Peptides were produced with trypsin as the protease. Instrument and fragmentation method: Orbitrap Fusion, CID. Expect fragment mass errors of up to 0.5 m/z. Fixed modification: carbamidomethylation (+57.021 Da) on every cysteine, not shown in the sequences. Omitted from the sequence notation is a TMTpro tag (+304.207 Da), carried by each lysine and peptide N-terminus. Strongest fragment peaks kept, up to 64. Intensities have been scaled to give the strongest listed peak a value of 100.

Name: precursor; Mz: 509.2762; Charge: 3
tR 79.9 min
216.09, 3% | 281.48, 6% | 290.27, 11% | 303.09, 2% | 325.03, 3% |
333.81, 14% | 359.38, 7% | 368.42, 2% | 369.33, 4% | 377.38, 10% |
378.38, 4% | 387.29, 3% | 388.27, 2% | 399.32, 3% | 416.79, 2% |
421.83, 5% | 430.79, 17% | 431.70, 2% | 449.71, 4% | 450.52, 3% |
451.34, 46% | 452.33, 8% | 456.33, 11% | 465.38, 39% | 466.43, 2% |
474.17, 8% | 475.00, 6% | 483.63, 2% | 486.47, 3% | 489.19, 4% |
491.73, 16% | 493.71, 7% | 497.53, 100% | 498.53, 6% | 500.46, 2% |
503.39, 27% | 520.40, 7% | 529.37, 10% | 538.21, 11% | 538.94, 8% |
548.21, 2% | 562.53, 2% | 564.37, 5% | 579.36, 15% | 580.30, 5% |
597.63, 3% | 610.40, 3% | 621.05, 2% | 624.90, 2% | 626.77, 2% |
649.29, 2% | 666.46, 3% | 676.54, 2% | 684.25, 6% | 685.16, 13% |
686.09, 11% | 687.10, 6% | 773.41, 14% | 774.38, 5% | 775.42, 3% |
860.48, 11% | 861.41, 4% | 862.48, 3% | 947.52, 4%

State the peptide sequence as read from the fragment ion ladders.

Precursor: m/z 509.2762; charge: 3+; neutral mass: 1524.807 Da.

Series: y; read from: C-terminus; start: water plus a proton (19.018):
y1 451.34: +432.32 = K(+304.21)
y2 579.36: +128.02 = Q
y3 666.46: +87.10 = S
What remains between the final y ion and the whole peptide (MH+)? 859.35 = a gap that this step does not resolve

b series read N-terminus first; origin at a proton (1.007):
b? 610.40: +609.39 = a gap that this step does not resolve
b? 773.41: +163.01 = Y
b? 860.48: +87.07 = S
b? 947.52: +87.04 = S
Final b -> MH+ less water: 560.28 = a gap that could be K(+304.21) + Q

These steps get as far as {609.39}YSSQK, leaving the gaps open.

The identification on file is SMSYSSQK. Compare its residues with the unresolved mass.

[TMTpro]-SMS weighs 609.312, for the gap of 609.39.
Calculated mass 1524.810 Da; observed 1524.807 Da.

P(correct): 0.95
What each peak is:
451.34,y1
579.36,y2
290.27,y2 2+
666.46,y3
333.81,y3 2+
377.38,y4 2+
610.40,b3
773.41,b4
860.48,b5
430.79,b5 2+
947.52,b6
538.21,b7 2+
465.38,b6-H2O 2+
529.37,b7-H2O 2+
503.39,precursor-H2O 3+
452.33,y1 isotope
580.30,y2 isotope
774.38,b4 isotope
861.41,b5 isotope